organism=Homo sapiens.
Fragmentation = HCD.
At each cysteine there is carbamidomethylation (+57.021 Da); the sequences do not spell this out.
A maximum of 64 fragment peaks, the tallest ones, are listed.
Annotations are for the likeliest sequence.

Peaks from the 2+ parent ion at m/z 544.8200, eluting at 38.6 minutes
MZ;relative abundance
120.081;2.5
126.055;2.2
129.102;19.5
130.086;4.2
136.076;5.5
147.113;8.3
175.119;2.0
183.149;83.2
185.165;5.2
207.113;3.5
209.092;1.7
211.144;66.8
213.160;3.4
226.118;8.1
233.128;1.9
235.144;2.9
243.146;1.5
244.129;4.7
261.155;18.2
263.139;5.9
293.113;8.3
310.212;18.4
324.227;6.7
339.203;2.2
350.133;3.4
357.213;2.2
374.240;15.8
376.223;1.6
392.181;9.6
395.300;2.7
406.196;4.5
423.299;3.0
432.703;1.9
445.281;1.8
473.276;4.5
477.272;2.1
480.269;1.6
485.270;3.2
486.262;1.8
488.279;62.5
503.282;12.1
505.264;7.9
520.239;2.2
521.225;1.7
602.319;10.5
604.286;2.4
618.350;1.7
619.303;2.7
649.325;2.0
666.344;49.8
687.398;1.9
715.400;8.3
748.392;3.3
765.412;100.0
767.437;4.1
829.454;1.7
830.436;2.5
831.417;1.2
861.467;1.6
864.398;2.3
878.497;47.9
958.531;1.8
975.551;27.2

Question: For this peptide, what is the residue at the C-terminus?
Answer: K, that is, lysine.

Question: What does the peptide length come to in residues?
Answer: Its length is 9 residues.

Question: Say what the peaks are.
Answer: y1-H2O 129.102 | y1-NH3 130.086 | imm(Y) 136.076 | y1 147.113 | a2 183.149 | int IV-CO 185.165 | b2 211.144 | int IV 213.160 | int VY-CO 235.144 | y2-H2O 243.146 | y2-NH3 244.129 | y2 261.155 | int VY 263.139 | int YE 293.113 | int PIV 310.212 | b3 324.227 | y3-NH3 357.213 | y3 374.240 | int IVY 376.223 | int VYE 392.181 | a4 395.300 | int YEL 406.196 | b4 423.299 | int PIVY 473.276 | y4-H2O 485.270 | y8^2 488.279 | y4 503.282 | int IVYE 505.264 | int YELN 520.239 | int PIVYE 602.319 | y5 666.344 | b6 715.400 | y6-NH3 748.392 | y6 765.412 | y7-NH3 861.467 | y7 878.497 | y8-NH3 958.531 | y8 975.551

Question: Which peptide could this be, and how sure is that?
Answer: IPIVYELNK
Probability: 0.99

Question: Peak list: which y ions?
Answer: y1, y2, y3, y4, y5, y6, y7 and y8.

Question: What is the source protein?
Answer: Phosphoglycerate mutase 2 (PGAM2, P15259), residues 214 to 222.

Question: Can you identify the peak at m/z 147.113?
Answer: What appears at m/z 147.113 is y1, namely the last residue (K), charge 1+.